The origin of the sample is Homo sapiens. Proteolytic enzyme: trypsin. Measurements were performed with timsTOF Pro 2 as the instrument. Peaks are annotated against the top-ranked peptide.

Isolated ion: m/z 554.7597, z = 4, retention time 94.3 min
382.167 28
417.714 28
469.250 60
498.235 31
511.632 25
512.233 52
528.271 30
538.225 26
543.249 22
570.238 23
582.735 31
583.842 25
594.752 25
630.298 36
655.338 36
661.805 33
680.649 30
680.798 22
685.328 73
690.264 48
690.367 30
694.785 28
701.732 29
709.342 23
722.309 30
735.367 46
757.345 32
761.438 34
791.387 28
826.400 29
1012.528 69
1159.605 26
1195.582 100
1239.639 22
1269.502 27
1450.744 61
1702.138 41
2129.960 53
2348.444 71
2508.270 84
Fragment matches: 469.250 y3, 685.328 y5, 1269.502 y11, 735.367 b7, 417.714 b8^2+, 722.309 b14-17^2+, 757.345 b15-18^2+
Proposed peptide: AGYTDKVVIGM[Oxidation]DVAASEFFR and an aluminium ion in place of three protons (+23.958 Da), position not fixed by the fragments
ID confidence: tentative, 40%
Precursor neutral mass: 2215.010 Da